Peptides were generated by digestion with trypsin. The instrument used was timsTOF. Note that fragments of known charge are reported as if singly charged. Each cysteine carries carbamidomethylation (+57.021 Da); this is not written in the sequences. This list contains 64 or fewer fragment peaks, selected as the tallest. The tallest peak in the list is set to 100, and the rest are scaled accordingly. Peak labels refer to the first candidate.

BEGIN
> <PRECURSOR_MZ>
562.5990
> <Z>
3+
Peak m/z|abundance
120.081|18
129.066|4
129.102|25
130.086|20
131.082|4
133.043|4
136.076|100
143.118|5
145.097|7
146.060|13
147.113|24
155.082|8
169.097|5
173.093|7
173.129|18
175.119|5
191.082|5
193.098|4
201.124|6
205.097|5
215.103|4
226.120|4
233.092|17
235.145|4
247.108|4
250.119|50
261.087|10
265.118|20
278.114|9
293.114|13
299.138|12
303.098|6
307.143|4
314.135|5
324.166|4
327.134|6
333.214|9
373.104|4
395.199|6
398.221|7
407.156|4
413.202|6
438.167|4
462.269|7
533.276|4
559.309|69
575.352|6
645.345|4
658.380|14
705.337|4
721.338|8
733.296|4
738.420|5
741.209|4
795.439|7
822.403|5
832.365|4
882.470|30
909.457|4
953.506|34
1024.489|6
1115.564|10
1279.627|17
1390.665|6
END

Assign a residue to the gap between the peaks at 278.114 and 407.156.
Between the peaks lies a gap of 129.042, matching glutamate (E), for which the residue mass is 129.043.

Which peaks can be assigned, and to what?
129.102 [y1-H2O], 130.086 [y1-NH3], 136.076 [imm. Y], 147.113 [y1], 250.119 [a2], 261.087 [b2-NH3], 265.118 [internal YE-CO], 278.114 [b2], 293.114 [internal YE], 299.138 [internal YY-CO], 314.135 [internal PES], 324.166 [internal SHV], 327.134 [internal YY], 333.214 [y3], 398.221 [y7 2+], 407.156 [b3], 413.202 [internal VPES], 559.309 [y5], 658.380 [y6], 795.439 [y7], 882.470 [y8], 953.506 [y9], 1279.627 [y11], 1390.665 [y12-H2O]

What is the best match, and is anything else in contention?
NYEYYASHVPESVK [high, 99%]

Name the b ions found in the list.
b2 and b3.

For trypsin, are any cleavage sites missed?
None.

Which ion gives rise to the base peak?
m/z 136.076 is due to imm. Y, that is, the immonium ion of tyrosine.